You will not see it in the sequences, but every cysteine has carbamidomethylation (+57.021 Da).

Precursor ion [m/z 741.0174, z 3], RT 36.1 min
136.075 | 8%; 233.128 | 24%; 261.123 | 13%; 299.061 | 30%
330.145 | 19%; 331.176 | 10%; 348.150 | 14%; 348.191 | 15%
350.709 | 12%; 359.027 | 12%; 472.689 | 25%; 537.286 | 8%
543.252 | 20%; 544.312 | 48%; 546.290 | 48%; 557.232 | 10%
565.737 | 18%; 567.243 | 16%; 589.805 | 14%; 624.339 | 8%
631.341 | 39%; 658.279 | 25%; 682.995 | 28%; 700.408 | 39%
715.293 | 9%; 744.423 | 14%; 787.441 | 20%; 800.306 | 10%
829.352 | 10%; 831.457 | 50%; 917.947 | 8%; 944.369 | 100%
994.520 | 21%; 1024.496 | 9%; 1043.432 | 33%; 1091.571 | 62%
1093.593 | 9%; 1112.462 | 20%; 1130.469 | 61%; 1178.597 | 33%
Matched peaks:
136.075 Y immonium
233.128 int. PY-CO
261.123 int. PY
331.176 b3
348.191 y3
472.689 b9 2+
537.286 y10-H2O 2+
543.252 b5
544.312 y5
546.290 y10 2+
565.737 b11 2+
589.805 y11 2+
631.341 y6
658.279 b6
715.293 b7
744.423 y7
831.457 y8
944.369 b9
994.520 y9
1043.432 b10
1091.571 y10
1112.462 b11-H2O
1130.469 b11
1178.597 y11
Proposed peptides:
#1 RSSPDDGNDVSPYSLSPVSNK	99%
Molecular formula: C92H145N27O37 | Precursor mass error: +0.4 ppm | Explained intensity: 74% | Protein's organism: Homo sapiens

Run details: Source organism: Homo sapiens. Protein digestion was performed with trypsin. Fragmentation method: HCD.